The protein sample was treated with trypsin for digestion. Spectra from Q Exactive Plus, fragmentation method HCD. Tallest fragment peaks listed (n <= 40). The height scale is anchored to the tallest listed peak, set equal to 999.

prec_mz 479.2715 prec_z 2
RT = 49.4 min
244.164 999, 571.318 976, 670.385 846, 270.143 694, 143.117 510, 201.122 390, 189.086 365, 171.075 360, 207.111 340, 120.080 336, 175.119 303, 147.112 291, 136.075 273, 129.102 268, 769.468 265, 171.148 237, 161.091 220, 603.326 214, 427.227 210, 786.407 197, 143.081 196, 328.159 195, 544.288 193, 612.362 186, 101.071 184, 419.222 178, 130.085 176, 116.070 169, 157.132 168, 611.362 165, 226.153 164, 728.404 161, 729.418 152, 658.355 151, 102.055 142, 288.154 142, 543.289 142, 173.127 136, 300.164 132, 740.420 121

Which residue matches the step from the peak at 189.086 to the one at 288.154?
The interval measures 99.068 and matches valine (V), residue mass 99.068.

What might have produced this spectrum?
#1 STVVGGNVPK (prob. 99%)

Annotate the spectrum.
- y1-H2O, 129.102
- y1-NH3, 130.085
- y1, 147.112
- a2, 161.091
- b2-H2O, 171.075
- int(TV-CO), 173.127
- b2, 189.086
- int(TV), 201.122
- y2-H2O, 226.153
- y2, 244.164
- b3-H2O, 270.143
- b3, 288.154
- int(VGGN), 328.159
- y6, 571.318
- y7, 670.385